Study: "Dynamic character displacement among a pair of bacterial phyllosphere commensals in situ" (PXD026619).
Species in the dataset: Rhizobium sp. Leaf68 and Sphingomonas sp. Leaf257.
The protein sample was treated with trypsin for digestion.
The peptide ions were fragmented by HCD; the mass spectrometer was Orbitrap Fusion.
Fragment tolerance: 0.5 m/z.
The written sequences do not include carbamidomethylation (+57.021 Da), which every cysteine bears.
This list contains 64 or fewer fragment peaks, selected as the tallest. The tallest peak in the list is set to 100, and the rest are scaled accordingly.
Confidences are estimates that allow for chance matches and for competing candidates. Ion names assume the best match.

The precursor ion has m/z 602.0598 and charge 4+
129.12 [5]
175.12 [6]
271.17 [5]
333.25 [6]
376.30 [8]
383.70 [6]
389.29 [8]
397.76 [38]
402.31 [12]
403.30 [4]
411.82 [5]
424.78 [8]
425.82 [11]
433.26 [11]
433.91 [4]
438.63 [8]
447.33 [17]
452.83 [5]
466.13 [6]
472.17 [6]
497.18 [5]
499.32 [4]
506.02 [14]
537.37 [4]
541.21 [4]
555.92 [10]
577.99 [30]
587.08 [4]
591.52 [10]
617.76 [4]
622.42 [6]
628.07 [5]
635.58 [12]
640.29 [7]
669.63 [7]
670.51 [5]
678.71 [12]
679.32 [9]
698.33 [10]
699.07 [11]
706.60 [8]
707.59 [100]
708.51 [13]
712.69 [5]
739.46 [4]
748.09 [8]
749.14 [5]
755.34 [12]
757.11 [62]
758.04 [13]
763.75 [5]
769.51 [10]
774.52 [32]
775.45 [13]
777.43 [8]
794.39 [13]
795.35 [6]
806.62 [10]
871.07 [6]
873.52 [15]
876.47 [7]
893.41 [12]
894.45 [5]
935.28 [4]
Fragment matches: y1 at 175.12 | b2 at 271.17 | b5^2+ at 333.25 | b6^2+ at 397.76 | y3 at 402.31 | y3 M+1 at 403.30 | b7^2+ at 447.33 | y4-H2O at 499.32 | b4 at 537.37 | y11^2+ at 577.99 | y12^2+ at 635.58 | y13^2+ at 678.71 | b13^2+ or y14-H2O^2+ at 698.33 | y14^2+ at 707.59 | y15-H2O^2+ at 748.09 | y21^3+ at 755.34 | y15^2+ at 757.11 | y7 at 774.52 | y7 M+1 at 775.45 | b6-NH3 at 777.43 | b6 at 794.39 | b6 M+1 at 795.35 | y16^2+ at 806.62 | y17^2+ at 871.07 | y8 at 873.52 | b7-NH3 at 876.47 | b7 at 893.41 | b7 M+1 at 894.45
What it could be:
1. (+43.01)-VKEHQEVVGSDGSHVGTVDKVR, probability 80%
Neutral mass: 2404.210 Da